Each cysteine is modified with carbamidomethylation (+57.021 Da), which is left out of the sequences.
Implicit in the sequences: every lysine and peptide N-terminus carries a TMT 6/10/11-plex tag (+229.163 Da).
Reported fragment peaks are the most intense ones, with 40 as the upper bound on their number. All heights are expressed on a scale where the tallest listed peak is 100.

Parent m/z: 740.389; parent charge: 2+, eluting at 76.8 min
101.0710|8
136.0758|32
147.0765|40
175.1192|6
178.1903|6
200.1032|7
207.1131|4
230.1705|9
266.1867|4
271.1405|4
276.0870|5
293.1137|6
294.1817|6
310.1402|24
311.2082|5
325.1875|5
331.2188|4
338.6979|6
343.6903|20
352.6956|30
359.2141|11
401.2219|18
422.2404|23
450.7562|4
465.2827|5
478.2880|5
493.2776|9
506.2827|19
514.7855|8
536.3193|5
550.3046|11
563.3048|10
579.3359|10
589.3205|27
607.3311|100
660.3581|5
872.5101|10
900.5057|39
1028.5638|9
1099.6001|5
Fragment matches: 147.0765 = y1, 310.1402 = y2, 359.2141 = b1, 506.2827 = b2, 607.3311 = b3, 900.5057 = b6, 1028.5638 = b7, 1099.6001 = b8, 293.1137 = y2-NH3, 589.3205 = b3-H2O, 331.2188 = a1, 478.2880 = a2, 579.3359 = a3, 872.5101 = a6, 200.1032 = int(QA), 271.1405 = int(QAA), 294.1817 = int(PPV), 325.1875 = int(PVQ), 422.2404 = int(PPVQ), 493.2776 = int(PPVQA), 101.0710 = imm Q, 136.0758 = imm Y, 230.1705 = cleaved tag
Candidate peptides:
1) EFTPPVQAAYQ (99%)
PTMs: only the fixed ones; Formula: C66[13C]4H103N14[15N]O20; Calculated monoisotopic mass: 1478.7608 Da; Intensity explained: 73%; Cleavages seen: 8 of 10; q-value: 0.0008; Protein's organism: Homo sapiens; Observed mass: 1478.763 Da; Peptide ends: one end was not made by the enzyme; Order not shown by the fragments: P4-V6

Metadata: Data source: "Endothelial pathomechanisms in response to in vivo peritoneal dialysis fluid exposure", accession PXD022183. Species of origin: Homo sapiens. The study examines how exposure to conventional glucose-based peritoneal dialysis fluid changes the proteome of peritoneal vascular endothelium. Omental arterioles were micro-dissected from biopsies of children on peritoneal dialysis and of age-matched controls with normal renal function, then compared by TMT multiplexed proteomics; a parallel in vitro endothelial cell model tested dialysis fluid with and without alanyl-glutamine. Digest: trypsin. Run on Q Exactive, fragmented with HCD.